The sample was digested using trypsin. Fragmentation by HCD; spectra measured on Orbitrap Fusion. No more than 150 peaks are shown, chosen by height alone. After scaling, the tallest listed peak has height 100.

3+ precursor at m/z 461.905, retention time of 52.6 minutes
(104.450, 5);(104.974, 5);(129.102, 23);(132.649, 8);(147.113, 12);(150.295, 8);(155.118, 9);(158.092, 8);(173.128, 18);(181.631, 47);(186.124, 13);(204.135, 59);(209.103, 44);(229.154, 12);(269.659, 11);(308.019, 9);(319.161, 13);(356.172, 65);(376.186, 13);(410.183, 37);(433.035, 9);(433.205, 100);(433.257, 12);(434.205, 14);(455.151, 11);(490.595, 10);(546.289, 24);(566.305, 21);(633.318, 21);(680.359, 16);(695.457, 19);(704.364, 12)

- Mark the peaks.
  147.113 is y1+ +K; 204.135 is y2+ +G; 319.161 is y3+ +D; 376.186 is y4+ +G; 433.205 is y5+ +G; 546.289 is y6+ +I; 633.318 is y7+ +S; 704.364 is y8+ +A; 209.103 is b2+ +AH; 356.172 is b3+ +F; 566.305 is b5+ +PI; 680.359 is b6+ +N; 129.102 is y1-H2O+; 186.124 is y2-H2O+; 434.205 is y5+ iso1

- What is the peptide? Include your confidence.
  AHFPINASIGGDGK (confidence 99%)

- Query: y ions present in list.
  y1, y2, y3, y4, y5, y6, y7 and y8.

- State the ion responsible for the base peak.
  The peak at m/z 433.205 is y5+: the last 5 residues (GGDGK), charge 1+.